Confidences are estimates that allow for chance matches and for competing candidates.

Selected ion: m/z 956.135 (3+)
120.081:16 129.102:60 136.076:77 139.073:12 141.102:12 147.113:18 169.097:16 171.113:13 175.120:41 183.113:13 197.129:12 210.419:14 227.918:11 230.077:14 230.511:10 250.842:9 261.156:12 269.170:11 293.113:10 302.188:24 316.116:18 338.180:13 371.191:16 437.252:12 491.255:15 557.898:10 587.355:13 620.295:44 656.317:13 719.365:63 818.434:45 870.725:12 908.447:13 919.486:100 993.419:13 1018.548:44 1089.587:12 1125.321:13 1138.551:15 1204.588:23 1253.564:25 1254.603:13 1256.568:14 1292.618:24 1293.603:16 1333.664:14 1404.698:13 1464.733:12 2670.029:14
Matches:
* KYPVVSTGDDTEVAAEDAVTVVEQTSR	90%
Molecular formula: C121H196N32O48
Theoretical neutral mass: 2865.3880 Da
Intensity explained: 53%
Bonds covered: 12 of 26
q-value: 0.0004
Protein: glycine--tRNA ligase (PTTT1_LOCUS54083, A0A8J9SY75)
Organism: Phaeodactylum tricornutum
Measured neutral mass: 2865.383 Da
Residues whose order the peaks leave open: K1-V5, S6-E12, V13-A14, E16-D17, Q24-S26
Interpreted peaks:
120.081 16 unknown
129.102 60 unknown
136.076 77 immonium Y
139.073 12 unknown
141.102 12 unknown
147.113 18 unknown
169.097 16 unknown
171.113 13 int. VA
175.120 41 y1+
183.113 13 unknown
197.129 12 int. PV
210.419 14 unknown
227.918 11 unknown
230.077 14 unknown
230.511 10 unknown
250.842 9 unknown
261.156 12 unknown
269.170 11 unknown
293.113 10 unknown
302.188 24 unknown
316.116 18 int. AED
338.180 13 unknown
371.191 16 int. EVAA
437.252 12 unknown
491.255 15 y4+
557.898 10 unknown
587.355 13 b5+
620.295 44 y5+
656.317 13 unknown
719.365 63 y6+
818.434 45 y7+
870.725 12 unknown
908.447 13 unknown
919.486 100 y8+
993.419 13 unknown
1018.548 44 y9+
1089.587 12 y10+
1125.321 13 unknown
1138.551 15 unknown
1204.588 23 unknown
1253.564 25 unknown
1254.603 13 unknown
1256.568 14 unknown
1292.618 24 b12+
1293.603 16 unknown
1333.664 14 y12+
1404.698 13 y13+
1464.733 12 unknown
2670.029 14 unknown

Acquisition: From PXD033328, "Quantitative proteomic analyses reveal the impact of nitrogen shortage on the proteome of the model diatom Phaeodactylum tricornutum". The material is from Phaeodactylum tricornutum. Conditions of this sample: strain: Pt1 CCMP2561; material: cells; time: 7 days. Protein digestion was performed with trypsin. Recorded with HCD fragmentation (instrument: Q Exactive HF).